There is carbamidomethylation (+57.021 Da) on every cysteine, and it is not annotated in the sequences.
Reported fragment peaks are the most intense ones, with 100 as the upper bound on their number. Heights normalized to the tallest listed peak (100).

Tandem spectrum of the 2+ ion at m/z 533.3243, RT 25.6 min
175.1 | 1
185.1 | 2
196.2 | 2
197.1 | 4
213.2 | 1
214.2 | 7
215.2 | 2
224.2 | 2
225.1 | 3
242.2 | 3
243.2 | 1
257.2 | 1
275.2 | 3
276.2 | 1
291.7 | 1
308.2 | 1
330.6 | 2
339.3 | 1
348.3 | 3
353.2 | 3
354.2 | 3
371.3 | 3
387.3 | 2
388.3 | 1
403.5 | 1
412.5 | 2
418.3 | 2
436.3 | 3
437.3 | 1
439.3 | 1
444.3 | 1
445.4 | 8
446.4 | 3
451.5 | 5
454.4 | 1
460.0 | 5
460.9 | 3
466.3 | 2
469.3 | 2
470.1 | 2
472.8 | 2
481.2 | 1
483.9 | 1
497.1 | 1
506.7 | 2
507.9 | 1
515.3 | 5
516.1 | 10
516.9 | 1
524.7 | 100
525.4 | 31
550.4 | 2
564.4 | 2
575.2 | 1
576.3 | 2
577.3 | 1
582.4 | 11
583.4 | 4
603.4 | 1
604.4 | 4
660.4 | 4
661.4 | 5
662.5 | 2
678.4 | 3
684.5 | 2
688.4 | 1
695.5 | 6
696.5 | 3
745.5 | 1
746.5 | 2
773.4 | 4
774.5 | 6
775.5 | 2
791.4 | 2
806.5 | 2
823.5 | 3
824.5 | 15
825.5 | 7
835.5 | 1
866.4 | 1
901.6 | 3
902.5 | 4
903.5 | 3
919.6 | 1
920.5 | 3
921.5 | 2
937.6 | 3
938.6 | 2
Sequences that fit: {"QLEIHGLKK": "secure, 99%"}
PTMs: none
Calculated mass: 1064.6342 Da
Precursor error: -0.2 ppm
Share of listed intensity explained: 62%
Backbone bonds with an ion: 7 of 8
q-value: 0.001
Neutral mass: 1064.634 Da
Order taken from the database: none
Fragment matches:
m/z 275.2: y2
m/z 445.4: y4
m/z 582.4: y5
m/z 695.5: y6
m/z 348.3: y6++
m/z 824.5: y7
m/z 937.6: y8
m/z 242.2: b2
m/z 371.3: b3
m/z 678.4: b6
m/z 806.5: y7-H2O
m/z 224.2: b2-H2O
m/z 225.1: b2-NH3
m/z 353.2: b3-H2O
m/z 354.2: b3-NH3
m/z 604.4: b5-NH3
m/z 660.4: b6-H2O
m/z 661.4: b6-NH3
m/z 773.4: b7-H2O
m/z 774.5: b7-NH3
m/z 901.6: b8-H2O
m/z 902.5: b8-NH3
m/z 214.2: a2
m/z 524.7: parent-H2O++
m/z 446.4: y4 iso1
m/z 583.4: y5 iso1
m/z 662.5: b6-NH3 iso1
m/z 696.5: y6 iso1
m/z 775.5: b7-NH3 iso1
m/z 825.5: y7 iso1
m/z 903.5: b8-NH3 iso1
m/z 938.6: y8 iso1

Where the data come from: Cleaved with trypsin. Acquisition: HCD on Orbitrap Fusion Lumos. Low-resolution MS/MS; allow 0.5 m/z on fragment masses.